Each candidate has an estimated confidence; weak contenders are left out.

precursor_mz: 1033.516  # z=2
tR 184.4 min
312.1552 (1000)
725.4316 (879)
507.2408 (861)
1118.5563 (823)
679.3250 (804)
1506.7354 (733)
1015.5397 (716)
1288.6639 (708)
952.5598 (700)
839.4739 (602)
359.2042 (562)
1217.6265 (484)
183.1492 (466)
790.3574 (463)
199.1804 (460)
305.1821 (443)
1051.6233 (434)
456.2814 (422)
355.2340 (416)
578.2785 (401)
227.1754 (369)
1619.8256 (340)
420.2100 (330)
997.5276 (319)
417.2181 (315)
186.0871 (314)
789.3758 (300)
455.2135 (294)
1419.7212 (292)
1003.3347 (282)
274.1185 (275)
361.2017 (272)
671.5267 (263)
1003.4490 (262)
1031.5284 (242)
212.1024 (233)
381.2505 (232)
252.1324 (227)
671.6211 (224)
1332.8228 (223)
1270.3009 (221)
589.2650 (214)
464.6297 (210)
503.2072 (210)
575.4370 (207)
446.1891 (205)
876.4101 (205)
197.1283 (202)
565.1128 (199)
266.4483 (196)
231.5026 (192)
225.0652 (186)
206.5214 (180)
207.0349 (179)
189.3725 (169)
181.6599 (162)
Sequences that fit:
- NANFLSMAVSWSEVIGANR | 90%
Modifications: none
Molecular formula: C90H140N26O28S
Monoisotopic mass: 2065.0051 Da
Cleavages seen: 8 of 18
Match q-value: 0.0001
Protein: 7-cyano-7-deazaguanine synthase (queC, Q8KF00)
Protein positions: 100-118
Species: Chlorobaculum tepidum
Precursor neutral mass: 2065.017 Da
Marked peaks:
ion	m/z
y_4+	417.22
y_9+	1031.53
y_10+	1118.56
y_11+	1217.63
y_12+	1288.66
y_14+	1506.74
y_15+	1619.83
b_2+	186.09

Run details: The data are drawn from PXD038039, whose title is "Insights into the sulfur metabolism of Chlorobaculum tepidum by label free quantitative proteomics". The sample was obtained from Chlorobaculum tepidum TLS. Experimental condition: material: whole cell lysate; time: 40 hours post incubation. Proteolysis: trypsin. The data were collected using HCD fragmentation.